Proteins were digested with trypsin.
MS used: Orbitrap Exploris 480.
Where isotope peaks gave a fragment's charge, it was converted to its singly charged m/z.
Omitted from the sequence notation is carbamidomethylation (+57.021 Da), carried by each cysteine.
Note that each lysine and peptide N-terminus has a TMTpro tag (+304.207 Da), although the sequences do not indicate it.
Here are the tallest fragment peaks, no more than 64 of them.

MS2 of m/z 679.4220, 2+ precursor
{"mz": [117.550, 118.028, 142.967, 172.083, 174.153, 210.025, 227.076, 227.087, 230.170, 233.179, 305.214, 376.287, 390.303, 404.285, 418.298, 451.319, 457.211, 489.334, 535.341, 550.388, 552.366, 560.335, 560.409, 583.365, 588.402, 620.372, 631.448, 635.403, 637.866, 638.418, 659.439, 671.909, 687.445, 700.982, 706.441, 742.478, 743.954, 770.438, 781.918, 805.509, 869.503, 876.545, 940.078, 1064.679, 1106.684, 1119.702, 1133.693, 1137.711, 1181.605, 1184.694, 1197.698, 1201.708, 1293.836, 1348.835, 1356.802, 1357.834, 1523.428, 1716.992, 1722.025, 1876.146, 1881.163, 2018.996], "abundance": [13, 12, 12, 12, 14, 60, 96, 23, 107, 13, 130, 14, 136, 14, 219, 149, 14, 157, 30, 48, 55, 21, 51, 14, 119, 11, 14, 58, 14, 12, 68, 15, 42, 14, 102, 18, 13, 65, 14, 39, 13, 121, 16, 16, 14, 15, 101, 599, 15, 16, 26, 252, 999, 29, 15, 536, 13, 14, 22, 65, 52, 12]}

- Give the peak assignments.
  305.214 intact tag | 390.303 a1 | 418.298 b1 | 451.319 y1 | 489.334 b2 | 535.341 y2-NH3 | 552.366 y2 | 560.409 a3 | 588.402 b3 | 631.448 a4 | 635.403 y3-CH4SO | 659.439 b4 | 706.441 y4-CH4SO | 742.478 b5-CH4SO | 770.438 y4 | 805.509 y5-CH4SO | 869.503 y5 | 876.545 y6-CH4SO | 1357.834 precursor

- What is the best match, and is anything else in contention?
  #1 IAVAM(+15.99)TK (prob. 99%)

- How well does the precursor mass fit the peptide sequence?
  Since the calculated m/z is 679.4221, the error works out to -0.1 ppm.